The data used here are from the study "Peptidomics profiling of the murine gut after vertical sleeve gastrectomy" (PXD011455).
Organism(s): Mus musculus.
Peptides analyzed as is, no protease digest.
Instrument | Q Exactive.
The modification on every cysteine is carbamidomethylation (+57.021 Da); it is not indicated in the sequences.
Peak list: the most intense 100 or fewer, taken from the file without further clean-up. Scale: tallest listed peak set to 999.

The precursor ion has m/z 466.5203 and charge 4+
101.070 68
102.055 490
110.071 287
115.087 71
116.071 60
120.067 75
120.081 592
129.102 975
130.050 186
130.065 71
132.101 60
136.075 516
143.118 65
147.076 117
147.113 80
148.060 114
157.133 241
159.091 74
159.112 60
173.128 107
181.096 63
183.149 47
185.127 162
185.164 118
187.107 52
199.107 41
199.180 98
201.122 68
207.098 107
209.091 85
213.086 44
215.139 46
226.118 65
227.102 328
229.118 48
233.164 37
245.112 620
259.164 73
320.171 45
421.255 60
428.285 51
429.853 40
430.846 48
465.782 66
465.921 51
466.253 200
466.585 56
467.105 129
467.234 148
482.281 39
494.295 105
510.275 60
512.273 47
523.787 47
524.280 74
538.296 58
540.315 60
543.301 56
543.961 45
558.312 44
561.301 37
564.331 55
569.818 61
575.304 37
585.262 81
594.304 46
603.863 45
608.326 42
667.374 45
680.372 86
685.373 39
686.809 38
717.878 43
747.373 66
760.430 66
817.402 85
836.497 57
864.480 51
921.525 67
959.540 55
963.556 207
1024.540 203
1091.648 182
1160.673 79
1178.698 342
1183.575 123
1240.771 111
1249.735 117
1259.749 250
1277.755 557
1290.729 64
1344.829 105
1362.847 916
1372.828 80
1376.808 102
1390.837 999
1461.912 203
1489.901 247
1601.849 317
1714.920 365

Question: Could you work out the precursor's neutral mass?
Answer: The m/z less the proton mass (1.00728), all multiplied by 4, is 1862.052 Da.

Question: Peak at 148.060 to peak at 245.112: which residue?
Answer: The match is proline (P): gap 97.052, residue mass 97.053.

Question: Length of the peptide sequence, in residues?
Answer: The peptide is 17 residues long.

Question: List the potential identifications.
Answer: ALVHKDTVVKSVIVEPE
Posterior probability: 99%

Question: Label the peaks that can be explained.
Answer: y1 = 148.06, y2 = 245.11, y6 = 685.37, b2 = 185.13, b4 = 421.26, b8 = 864.48, b9 = 963.56, b9^2 = 482.28, b10 = 1091.65, b11 = 1178.70, b12 = 1277.76, b13 = 1390.84, b14 = 1489.90, b15^3 = 540.32, y1-H2O = 130.05, y2-H2O = 227.10, b11-H2O = 1160.67, b12-H2O = 1259.75, b13-H2O = 1372.83, a2 = 157.13, a8 = 836.50, a13 = 1362.85, a14 = 1461.91, int(TVVK) = 428.29, imm(E) = 102.06, imm(H) = 110.07

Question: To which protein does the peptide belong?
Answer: Pregnancy zone protein (Pzp, Q61838), residues 904 to 920.

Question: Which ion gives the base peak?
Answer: m/z 1390.837 is assigned as b13, that is, the first 13 residues (ALVHKDTVVKSVI), charge 1+.

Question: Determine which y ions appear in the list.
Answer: y1, y2 and y6.

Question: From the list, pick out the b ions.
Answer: b2, b4, b8, b9, b10, b11, b12, b13, b14 and b15.